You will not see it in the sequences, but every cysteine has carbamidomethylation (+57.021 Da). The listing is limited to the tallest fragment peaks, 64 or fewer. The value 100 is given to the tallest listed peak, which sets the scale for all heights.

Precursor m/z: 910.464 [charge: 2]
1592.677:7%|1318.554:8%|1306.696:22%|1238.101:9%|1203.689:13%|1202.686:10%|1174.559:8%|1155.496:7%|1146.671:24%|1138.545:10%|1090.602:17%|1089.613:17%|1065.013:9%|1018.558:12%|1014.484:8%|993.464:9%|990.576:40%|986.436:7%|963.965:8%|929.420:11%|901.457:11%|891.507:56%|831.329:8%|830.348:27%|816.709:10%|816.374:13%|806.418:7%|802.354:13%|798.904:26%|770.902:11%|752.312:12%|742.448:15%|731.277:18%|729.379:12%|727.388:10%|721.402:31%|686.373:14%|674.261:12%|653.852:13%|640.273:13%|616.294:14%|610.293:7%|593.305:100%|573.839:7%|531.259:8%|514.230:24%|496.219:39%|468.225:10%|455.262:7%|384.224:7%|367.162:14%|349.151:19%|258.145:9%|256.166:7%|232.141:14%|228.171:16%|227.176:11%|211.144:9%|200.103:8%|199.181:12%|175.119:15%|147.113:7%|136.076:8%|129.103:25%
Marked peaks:
175.119,y1 +R
232.141,y2 +G
593.305,y5 +PTY
721.402,y6 +K
891.507,y8 +GL
990.576,y9 +V
1146.671,y11 +GV
573.839,y11^2
1306.696,y12 +C
653.852,y12^2
727.388,y13^2 +F
770.902,y14^2 +S
806.418,y15^2 +A
367.162,b4
514.230,b5 +F
674.261,b6 +C
731.277,b7 +G
830.348,b8 +V
929.420,b9 +V
986.436,b10 +G
349.151,b4-18
496.219,b5-18
802.354,a8
901.457,p-18^2
256.166,internal GVV
136.076,Imm-Y
Call: [Gln->pyro-Glu]-QPASFCGVVGLKPTYGR
ID confidence: 0.99
Mods: cyclisation to pyroglutamate on the N-terminus; Chemical formula: C82H126N22O23S; Theoretical neutral mass: 1818.9087 Da; Explained intensity: 57%; Backbone bonds with an ion: 13 of 16; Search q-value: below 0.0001; Residues whose order the peaks leave open: Q1-P2, P13-Y15

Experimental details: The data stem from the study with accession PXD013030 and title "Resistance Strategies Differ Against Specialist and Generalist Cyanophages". Proteins were proteolysed with trypsin. The spectra come from Q Exactive, and fragmentation was by HCD.